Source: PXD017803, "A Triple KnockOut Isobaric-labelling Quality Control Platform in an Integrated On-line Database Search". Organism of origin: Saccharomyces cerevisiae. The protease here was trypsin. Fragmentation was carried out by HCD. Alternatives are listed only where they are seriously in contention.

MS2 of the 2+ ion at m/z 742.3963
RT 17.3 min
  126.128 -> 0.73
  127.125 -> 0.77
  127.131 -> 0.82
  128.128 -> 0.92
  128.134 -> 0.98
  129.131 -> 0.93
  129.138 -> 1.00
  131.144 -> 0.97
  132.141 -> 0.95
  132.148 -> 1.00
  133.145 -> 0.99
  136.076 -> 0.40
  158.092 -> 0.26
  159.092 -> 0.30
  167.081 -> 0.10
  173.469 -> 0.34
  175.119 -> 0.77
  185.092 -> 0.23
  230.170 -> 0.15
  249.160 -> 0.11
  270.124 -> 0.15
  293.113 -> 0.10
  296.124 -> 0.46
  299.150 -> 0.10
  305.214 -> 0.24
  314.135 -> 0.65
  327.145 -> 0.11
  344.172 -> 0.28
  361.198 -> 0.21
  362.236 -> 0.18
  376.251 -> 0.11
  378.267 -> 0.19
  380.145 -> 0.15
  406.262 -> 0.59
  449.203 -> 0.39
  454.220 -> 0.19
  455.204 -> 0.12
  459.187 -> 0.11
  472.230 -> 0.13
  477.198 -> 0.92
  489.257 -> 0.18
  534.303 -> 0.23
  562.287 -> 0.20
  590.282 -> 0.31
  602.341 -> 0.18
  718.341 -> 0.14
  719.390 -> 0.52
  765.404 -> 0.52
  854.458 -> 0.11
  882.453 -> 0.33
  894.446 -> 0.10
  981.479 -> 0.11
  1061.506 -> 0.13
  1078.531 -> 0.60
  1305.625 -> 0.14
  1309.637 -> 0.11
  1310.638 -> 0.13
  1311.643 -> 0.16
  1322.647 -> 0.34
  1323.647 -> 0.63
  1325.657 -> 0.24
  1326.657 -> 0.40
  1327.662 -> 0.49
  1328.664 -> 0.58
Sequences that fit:
1. (itraq8)-TPSEYIQWR	0.99
PTMs: an iTRAQ 8-plex tag on the N-terminus
Formula: C61[13C]7H102N17[15N]O19
Calculated monoisotopic mass: 1482.7774 Da
Mass error: +0.4 ppm
Explained intensity: 35%
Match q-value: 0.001
Observed mass: 1482.778 Da
Order not shown by the fragments: none
Ions assigned: 136.076 -> Y immonium; 158.092 -> y1-17; 159.092 -> W immonium; 175.119 -> y1; 296.124 -> internal PSE-18; 305.214 -> intact tag; 314.135 -> internal PSE; 344.172 -> y2-17; 361.198 -> y2; 378.267 -> a1; 380.145 -> internal SEY; 406.262 -> b1; 472.230 -> y3-17; 477.198 -> internal PSEY; 489.257 -> y3; 590.282 -> internal PSEYI; 602.341 -> y4; 718.341 -> internal PSEYIQ; 719.390 -> b4; 765.404 -> y5; 854.458 -> a5; 882.453 -> b5; 894.446 -> y6; 981.479 -> y7; 1061.506 -> y8-17; 1078.531 -> y8